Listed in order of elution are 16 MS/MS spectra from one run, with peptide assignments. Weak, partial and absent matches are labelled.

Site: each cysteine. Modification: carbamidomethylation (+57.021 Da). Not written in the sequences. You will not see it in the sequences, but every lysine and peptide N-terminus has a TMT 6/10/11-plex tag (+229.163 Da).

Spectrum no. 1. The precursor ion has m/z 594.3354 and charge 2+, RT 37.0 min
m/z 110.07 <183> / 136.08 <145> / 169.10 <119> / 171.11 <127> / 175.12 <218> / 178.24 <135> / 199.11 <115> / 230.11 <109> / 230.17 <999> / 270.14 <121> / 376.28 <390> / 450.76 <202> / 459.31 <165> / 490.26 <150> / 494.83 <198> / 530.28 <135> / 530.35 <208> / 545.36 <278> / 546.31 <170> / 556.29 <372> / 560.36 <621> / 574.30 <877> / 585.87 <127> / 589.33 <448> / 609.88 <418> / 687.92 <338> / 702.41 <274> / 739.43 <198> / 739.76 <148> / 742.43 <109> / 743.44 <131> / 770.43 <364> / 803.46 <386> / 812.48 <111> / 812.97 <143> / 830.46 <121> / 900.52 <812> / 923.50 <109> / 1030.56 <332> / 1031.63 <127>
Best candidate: none found

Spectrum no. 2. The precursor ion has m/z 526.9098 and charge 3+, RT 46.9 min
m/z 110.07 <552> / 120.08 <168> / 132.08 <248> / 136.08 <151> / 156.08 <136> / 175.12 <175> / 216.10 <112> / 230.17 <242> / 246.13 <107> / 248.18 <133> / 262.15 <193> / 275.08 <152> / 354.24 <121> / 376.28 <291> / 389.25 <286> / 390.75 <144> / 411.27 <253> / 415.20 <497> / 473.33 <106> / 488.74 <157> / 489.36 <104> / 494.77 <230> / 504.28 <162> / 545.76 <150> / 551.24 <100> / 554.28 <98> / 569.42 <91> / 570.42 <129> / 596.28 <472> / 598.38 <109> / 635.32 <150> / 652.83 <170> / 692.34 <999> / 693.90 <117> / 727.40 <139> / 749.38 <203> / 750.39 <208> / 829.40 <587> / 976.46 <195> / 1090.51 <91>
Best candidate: unassigned

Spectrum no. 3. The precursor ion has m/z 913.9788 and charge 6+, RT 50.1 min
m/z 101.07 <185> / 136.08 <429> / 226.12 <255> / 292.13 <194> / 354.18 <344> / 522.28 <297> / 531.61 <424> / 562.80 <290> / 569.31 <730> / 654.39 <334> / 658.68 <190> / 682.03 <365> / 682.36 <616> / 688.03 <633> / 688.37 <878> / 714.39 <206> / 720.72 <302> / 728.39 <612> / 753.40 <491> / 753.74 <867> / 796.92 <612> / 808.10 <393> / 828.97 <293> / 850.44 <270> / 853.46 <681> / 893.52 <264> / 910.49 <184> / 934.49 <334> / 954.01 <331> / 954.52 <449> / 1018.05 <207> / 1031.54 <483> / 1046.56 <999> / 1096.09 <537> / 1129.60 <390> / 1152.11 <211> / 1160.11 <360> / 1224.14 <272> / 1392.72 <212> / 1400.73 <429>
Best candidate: unassigned

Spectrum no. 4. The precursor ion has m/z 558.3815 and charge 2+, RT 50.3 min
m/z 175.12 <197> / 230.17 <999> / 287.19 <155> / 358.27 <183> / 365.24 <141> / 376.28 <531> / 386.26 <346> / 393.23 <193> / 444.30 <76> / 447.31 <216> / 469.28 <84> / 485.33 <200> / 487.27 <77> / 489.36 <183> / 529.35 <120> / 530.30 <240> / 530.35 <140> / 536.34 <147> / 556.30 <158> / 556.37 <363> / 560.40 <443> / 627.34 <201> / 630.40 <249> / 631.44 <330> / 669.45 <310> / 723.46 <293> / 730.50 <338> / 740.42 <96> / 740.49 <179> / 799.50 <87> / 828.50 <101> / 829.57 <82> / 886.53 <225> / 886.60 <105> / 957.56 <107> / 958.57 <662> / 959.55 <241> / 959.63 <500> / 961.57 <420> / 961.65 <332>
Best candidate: GVVALAK
Estimated confidence: 90%
Lower-ranked matches: none close
Modified residues: only the fixed ones
Formula: C46[13C]8H96N10[15N]2O12
Calculated monoisotopic mass: 1114.7480 Da
Matched peaks:
| m/z | ion |
|---|---|
| 230.17 | tag ion |
| 376.28 | y1 |
| 560.40 | y3 |
| 556.37 | b4 |
| 386.26 | b2 |
| 730.50 | y5 |
| 631.44 | y4 |
| 669.45 | b5 |
| 447.31 | y2 |
| 485.33 | b3 |
| 358.27 | a2 |
| 740.49 | b6 |
| 287.19 | b1 |
| 829.57 | y6 |

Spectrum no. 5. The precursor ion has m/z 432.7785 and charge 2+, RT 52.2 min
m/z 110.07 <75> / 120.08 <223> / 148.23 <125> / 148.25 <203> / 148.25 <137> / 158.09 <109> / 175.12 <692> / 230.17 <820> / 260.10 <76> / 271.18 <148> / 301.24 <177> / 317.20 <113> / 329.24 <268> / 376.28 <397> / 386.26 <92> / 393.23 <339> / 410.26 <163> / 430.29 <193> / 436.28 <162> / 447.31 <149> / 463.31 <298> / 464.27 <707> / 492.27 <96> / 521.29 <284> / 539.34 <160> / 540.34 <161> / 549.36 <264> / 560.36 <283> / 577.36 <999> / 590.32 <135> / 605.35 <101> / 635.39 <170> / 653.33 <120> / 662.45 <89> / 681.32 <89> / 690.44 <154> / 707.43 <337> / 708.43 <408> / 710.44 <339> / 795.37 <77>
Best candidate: unknown

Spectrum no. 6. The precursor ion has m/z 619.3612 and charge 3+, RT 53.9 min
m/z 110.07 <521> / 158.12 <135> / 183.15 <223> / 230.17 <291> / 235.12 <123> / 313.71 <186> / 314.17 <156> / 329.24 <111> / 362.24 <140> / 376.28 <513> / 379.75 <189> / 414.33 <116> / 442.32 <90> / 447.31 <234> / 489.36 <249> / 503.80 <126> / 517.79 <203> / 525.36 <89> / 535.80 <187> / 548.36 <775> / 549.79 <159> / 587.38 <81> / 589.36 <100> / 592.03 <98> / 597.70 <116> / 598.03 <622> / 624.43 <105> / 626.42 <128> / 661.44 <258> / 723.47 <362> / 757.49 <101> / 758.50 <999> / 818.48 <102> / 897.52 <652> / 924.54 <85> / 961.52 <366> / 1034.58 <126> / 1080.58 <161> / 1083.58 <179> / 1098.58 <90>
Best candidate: VIM[Oxidation]VTGDHPITAK
Estimated confidence: 99%
Lower-ranked matches: none close
Modified residues: oxidation on M3
Formula: C77[13C]8H144N18[15N]2O23S
Calculated monoisotopic mass: 1855.0643 Da
Matched peaks:
| m/z | ion |
|---|---|
| 758.50 | y5 |
| 548.36 | y3 |
| 897.52 | b7-CH4SO |
| 598.03 | prec-CH4SO³⁺ |
| 110.07 | imm. H |
| 376.28 | y1 |
| 961.52 | b7 |
| 230.17 | tag ion |
| 661.44 | y4 |
| 447.31 | y2 |
| 379.75 | y5²⁺ |
| 1080.58 | b8-H2O |
| 549.79 | b8²⁺ |
| 1034.58 | b8-CH4SO |
| 235.12 | internal HP |
| 414.33 | a2 |
| 329.24 | b1 |
| 624.43 | b4-CH4SO |
| 589.36 | b3 |
| 442.32 | b2 |
| 1098.58 | b8 |
| 525.36 | b3-CH4SO |

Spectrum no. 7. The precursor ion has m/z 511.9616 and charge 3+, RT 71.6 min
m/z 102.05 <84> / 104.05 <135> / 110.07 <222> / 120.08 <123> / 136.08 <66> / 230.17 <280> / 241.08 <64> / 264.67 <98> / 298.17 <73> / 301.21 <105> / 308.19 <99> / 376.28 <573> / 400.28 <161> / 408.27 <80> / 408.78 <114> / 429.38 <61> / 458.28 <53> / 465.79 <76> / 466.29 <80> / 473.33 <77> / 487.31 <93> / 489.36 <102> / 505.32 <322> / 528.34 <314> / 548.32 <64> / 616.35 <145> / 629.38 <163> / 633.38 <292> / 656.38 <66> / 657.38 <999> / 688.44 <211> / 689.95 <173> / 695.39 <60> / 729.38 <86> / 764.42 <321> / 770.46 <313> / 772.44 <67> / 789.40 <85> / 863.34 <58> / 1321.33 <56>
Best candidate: AVQEIMQEK
Estimated confidence: 99%
Lower-ranked matches: none close
Modified residues: only the fixed ones
Formula: C61[13C]8H118N14[15N]2O20S
Calculated monoisotopic mass: 1532.8638 Da
Matched peaks:
| m/z | ion |
|---|---|
| 657.38 | b4 |
| 376.28 | y1 |
| 505.32 | y2 |
| 764.42 | y4 |
| 528.34 | b3 |
| 770.46 | b5 |
| 633.38 | y3 |
| 230.17 | tag ion |
| 629.38 | a4 |
| 400.28 | b2 |
| 616.35 | y3-NH3 |
| 104.05 | imm. M |
| 301.21 | b1 |
| 308.19 | y3-H2O²⁺ |
| 487.31 | y2-H2O |
| 102.05 | imm. E |

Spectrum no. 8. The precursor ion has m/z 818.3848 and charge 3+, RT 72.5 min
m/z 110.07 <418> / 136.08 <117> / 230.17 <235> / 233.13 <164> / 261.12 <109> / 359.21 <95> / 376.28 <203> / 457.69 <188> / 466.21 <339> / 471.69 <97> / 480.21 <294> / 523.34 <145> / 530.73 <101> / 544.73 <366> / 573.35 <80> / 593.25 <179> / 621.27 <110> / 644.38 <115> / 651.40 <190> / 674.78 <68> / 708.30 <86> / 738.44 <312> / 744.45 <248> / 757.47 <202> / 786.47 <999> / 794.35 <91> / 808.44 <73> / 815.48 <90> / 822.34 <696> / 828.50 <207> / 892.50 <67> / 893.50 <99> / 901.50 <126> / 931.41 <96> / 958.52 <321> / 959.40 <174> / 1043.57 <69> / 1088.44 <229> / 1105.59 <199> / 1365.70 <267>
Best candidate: CACSNHEPYFGYSGAFK
Estimated confidence: 99%
Lower-ranked matches: none close
Modified residues: only the fixed ones
Formula: C104[13C]8H159N25[15N]2O31S2
Calculated monoisotopic mass: 2452.1346 Da
Matched peaks:
| m/z | ion |
|---|---|
| 822.34 | b5 |
| 110.07 | imm. H |
| 544.73 | b7²⁺ |
| 958.52 | y7 |
| 738.44 | y5 |
| 480.21 | b6²⁺ |
| 1365.70 | y10 |
| 230.17 | tag ion |
| 1088.44 | b7 |
| 376.28 | y1 |
| 1105.59 | y8 |
| 651.40 | y4 |
| 593.25 | b8²⁺ |
| 959.40 | b6 |
| 233.13 | internal PY-CO |
| 523.34 | y2 |
| 901.50 | y6 |
| 136.08 | imm. Y |
| 621.27 | b3 |
| 261.12 | internal PY |
| 471.69 | b6-NH3²⁺ |
| 931.41 | a6 |
| 794.35 | a5 |
| 708.30 | b4 |
| 674.78 | b9²⁺ |

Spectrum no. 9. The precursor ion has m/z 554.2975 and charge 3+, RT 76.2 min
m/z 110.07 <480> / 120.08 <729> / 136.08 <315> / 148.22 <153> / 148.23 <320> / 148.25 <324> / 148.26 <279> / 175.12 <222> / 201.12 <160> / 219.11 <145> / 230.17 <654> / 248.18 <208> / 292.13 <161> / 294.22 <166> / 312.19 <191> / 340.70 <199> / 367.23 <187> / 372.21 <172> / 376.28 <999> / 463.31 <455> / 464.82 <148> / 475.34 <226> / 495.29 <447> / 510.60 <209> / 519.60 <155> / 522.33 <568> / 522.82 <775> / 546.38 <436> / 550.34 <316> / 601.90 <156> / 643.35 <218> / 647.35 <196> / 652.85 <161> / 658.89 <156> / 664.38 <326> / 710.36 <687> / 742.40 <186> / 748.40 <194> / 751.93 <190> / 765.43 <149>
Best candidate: unassigned

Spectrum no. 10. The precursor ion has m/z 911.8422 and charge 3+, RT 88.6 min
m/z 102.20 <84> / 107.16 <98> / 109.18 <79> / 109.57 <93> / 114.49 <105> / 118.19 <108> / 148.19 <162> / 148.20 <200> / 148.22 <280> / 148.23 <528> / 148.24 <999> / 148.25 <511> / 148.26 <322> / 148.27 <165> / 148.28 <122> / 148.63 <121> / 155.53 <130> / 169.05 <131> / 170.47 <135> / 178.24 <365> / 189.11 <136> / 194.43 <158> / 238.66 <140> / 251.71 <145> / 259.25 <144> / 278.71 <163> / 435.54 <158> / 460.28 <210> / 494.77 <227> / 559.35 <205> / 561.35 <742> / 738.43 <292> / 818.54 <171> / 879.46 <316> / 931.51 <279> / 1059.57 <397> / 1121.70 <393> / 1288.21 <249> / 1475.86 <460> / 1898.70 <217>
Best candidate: MVVSGLDGAQAPQEPPKQGLPR
Estimated confidence: 90%
Lower-ranked matches: none close
Modified residues: only the fixed ones
Formula: C114[13C]8H203N31[15N]2O35S
Calculated monoisotopic mass: 2732.5049 Da
Matched peaks:
| m/z | ion |
|---|---|
| 561.35 | y8²⁺ |
| 1475.86 | y11 |
| 1059.57 | b9 |
| 1121.70 | y8 |
| 738.43 | y11²⁺ |
| 931.51 | b7 |
| 460.28 | b2 |
| 559.35 | b3 |

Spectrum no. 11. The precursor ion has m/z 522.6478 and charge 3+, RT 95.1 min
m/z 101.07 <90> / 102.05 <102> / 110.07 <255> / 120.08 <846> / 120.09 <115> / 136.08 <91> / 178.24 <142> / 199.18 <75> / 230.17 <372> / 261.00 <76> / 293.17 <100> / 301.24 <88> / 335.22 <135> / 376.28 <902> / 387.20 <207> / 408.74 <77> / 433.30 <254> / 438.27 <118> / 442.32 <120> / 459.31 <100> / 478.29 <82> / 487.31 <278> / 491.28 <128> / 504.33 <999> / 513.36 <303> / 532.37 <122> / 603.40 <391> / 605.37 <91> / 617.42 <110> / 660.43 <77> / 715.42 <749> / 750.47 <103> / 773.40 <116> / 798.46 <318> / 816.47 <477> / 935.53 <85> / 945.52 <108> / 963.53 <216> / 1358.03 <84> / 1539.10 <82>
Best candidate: no confident match

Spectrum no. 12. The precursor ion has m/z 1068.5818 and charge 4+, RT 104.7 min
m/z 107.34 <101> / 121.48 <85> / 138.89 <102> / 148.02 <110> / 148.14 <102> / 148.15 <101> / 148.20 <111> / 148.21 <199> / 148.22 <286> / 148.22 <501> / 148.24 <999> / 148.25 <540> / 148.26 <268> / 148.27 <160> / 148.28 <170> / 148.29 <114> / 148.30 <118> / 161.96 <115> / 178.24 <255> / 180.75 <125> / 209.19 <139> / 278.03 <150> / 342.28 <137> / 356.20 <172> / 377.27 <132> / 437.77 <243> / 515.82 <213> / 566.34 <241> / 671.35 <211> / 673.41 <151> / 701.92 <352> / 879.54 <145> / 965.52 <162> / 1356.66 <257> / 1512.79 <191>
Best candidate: KATDGVTLTGINQTGDQALQSKPSSDLSVPSNPTR
Estimated confidence: 60%
Lower-ranked matches: none close
Matched peaks:
| m/z | ion |
|---|---|
| 701.92 | b10²⁺ |
| 1356.66 | y13 |
| 437.77 | b4²⁺ |
| 566.34 | b7²⁺ |
| 515.82 | b6²⁺ |
| 671.35 | y6 |
| 356.20 | y3-NH3 |
| 673.41 | b9²⁺ |

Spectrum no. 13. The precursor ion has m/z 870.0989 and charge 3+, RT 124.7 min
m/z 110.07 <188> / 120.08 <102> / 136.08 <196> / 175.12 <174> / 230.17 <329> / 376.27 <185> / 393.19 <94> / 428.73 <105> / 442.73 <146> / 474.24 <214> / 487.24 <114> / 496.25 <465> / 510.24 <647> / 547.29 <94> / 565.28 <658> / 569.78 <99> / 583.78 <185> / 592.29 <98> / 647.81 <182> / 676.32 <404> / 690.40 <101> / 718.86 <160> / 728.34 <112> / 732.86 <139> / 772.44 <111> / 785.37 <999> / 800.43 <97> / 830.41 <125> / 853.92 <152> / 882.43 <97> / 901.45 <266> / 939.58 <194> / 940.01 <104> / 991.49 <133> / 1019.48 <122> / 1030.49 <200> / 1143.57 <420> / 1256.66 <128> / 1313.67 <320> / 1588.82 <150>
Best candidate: not identified

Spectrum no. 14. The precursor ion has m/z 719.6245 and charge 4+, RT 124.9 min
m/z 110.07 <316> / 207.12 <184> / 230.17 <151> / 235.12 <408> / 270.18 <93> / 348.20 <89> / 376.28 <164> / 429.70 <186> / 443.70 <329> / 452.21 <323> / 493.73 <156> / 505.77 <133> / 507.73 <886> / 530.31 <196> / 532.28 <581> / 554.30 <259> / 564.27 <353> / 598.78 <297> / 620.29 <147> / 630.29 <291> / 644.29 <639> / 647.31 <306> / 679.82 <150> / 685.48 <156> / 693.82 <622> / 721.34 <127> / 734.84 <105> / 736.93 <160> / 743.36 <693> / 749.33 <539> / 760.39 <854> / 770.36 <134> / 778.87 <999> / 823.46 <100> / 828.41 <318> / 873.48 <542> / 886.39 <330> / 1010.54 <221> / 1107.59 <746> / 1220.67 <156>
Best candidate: TCEEHQLCVVAVLPHILDTGAAGR
Estimated confidence: 99%
Lower-ranked matches: none close
Modified residues: only the fixed ones
Formula: C120[13C]4H204N35[15N]O38S2
Calculated monoisotopic mass: 2874.4683 Da
Matched peaks:
| m/z | ion |
|---|---|
| 778.87 | b11²⁺ |
| 507.73 | b6²⁺ |
| 760.39 | y8 |
| 1107.59 | y11 |
| 743.36 | b10²⁺ |
| 644.29 | b8²⁺ |
| 693.82 | b9²⁺ |
| 532.28 | y6 |
| 873.48 | y9 |
| 749.33 | b4 |
| 235.12 | internal PH |
| 564.27 | b7²⁺ |
| 886.39 | b5 |
| 443.70 | b5²⁺ |
| 828.41 | b12²⁺ |
| 110.07 | imm. H |
| 647.31 | y7 |
| 630.29 | y7-NH3 |
| 554.30 | y11²⁺ |
| 1010.54 | y10 |
| 530.31 | y16³⁺ |
| 207.12 | internal PH-CO |
| 1220.67 | y12 |
| 230.17 | tag ion |
| 620.29 | b3 |
| 770.36 | b11-NH3²⁺ |
| 505.77 | y10²⁺ |
| 721.34 | a4 |
| 734.84 | b10-NH3²⁺ |
| 270.18 | internal VVA |
| 348.20 | internal LPH |

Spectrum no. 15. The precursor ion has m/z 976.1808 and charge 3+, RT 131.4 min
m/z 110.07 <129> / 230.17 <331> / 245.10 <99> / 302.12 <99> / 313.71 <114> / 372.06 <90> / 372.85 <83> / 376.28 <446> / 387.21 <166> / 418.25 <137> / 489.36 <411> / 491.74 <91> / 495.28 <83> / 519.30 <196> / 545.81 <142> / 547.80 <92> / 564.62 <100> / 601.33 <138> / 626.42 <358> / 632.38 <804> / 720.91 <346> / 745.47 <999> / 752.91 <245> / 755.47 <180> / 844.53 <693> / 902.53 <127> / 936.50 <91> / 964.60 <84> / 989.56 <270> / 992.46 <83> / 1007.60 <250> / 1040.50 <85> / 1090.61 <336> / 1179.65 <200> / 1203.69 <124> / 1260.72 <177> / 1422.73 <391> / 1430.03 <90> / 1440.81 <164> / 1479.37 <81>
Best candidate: TSTLIVYGDQDPM[Oxidation]GLTSFEHLK
Estimated confidence: 99%
Lower-ranked matches: none close
Modified residues: oxidation on M13
Formula: C125[13C]8H210N28[15N]2O41S
Calculated monoisotopic mass: 2925.5200 Da
Matched peaks:
| m/z | ion |
|---|---|
| 745.47 | b5 |
| 632.38 | b4 |
| 844.53 | b6 |
| 376.28 | y1 |
| 489.36 | y2 |
| 1422.73 | b11 |
| 626.42 | y3 |
| 720.91 | y11-CH4SO²⁺ |
| 1090.61 | y7 |
| 230.17 | tag ion |
| 989.56 | y6 |
| 1007.60 | b7 |
| 752.91 | y11²⁺ |
| 1179.65 | b9 |
| 519.30 | b3 |
| 755.47 | y4 |
| 1260.72 | y9 |
| 1440.81 | y11-CH4SO |
| 545.81 | y7²⁺ |
| 418.25 | b2 |
| 110.07 | imm. H |
| 902.53 | y5 |
| 1203.69 | y8 |
| 313.71 | y3²⁺ |
| 245.10 | internal PM[Oxidation] |
| 302.12 | internal PM[Oxidation]G |
| 495.28 | y6²⁺ |

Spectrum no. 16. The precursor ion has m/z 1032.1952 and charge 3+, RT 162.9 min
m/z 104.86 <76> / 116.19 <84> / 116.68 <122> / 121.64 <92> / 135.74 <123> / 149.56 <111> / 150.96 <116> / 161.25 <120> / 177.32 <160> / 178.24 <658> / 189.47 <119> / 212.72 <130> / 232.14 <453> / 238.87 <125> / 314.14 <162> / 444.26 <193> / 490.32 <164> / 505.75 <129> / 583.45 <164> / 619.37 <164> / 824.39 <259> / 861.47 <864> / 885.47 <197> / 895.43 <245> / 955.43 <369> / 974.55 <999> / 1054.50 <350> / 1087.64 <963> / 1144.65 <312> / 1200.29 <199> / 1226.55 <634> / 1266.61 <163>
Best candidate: LFENQLIGPESIANIGDVMFTGTADGR
Estimated confidence: 90%
Lower-ranked matches: none close
Modified residues: only the fixed ones
Formula: C133[13C]4H217N34[15N]O44S
Calculated monoisotopic mass: 3093.5644 Da
Matched peaks:
| m/z | ion |
|---|---|
| 974.55 | b6 |
| 1087.64 | b7 |
| 861.47 | b5 |
| 1226.55 | y12 |
| 232.14 | y2 |
| 955.43 | y9 |
| 1054.50 | y10 |
| 1144.65 | b8 |
| 824.39 | y8 |
| 490.32 | b2 |
| 619.37 | b3 |
| 314.14 | internal PES |

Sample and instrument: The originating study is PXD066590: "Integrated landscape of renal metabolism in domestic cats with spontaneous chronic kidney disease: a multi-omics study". Sample species: Felis catus. Digestion protease: trypsin. The peptides were measured on Orbitrap Fusion Lumos.